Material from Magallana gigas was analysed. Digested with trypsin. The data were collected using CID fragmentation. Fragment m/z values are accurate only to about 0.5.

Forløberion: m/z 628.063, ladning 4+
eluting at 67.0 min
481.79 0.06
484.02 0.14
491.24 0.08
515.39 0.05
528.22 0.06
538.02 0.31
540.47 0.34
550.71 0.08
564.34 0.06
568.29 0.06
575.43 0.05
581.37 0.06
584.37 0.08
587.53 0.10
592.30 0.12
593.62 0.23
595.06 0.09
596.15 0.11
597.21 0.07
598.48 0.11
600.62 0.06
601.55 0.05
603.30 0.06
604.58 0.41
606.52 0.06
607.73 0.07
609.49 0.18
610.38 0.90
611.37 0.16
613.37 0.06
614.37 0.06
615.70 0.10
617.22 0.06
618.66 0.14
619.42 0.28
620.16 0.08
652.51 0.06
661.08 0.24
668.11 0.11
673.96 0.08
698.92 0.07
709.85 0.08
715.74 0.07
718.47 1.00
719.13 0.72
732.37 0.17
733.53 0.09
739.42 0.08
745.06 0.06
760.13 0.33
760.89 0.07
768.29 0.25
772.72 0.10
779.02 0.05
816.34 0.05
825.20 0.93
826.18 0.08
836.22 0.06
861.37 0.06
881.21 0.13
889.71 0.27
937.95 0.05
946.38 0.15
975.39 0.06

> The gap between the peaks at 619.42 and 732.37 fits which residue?
A residue mass of 113.08, that of leucine or isoleucine (L/I), matches the observed gap of 112.95.

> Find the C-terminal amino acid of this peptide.
Arginine (R)

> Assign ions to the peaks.
y7(2+) = 484.02, b4 = 491.24, b9(2+) = 538.02, y8(2+) = 540.47, y4-NH3 = 592.30, y14(3+) = 593.62, y9(2+) = 604.58, y4 = 609.49, b5 = 619.42, y10(2+) = 661.08, y16(3+) = 673.96, y11(2+) = 718.47, b6 = 732.37, b6 iso1 = 733.53, y12(2+) = 768.29, b13(2+) = 772.72, y13(2+) = 825.20, y14(2+) = 889.71, y15(2+) = 946.38

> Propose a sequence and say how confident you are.
LYDVQIENVDLQLENNYRDR
Match confidence: very strong, 99%

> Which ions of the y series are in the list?
y4, y7, y8, y9, y10, y11, y12, y13, y14, y15 and y16.

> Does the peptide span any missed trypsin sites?
1, located after R18.

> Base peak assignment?
The signal at m/z 718.47 is annotated y11(2+): the last 11 residues (DLQLENNYRDR), charge 2+.

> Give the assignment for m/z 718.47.
Peak m/z 718.47 -> y11(2+): the last 11 residues (DLQLENNYRDR), charge 2+.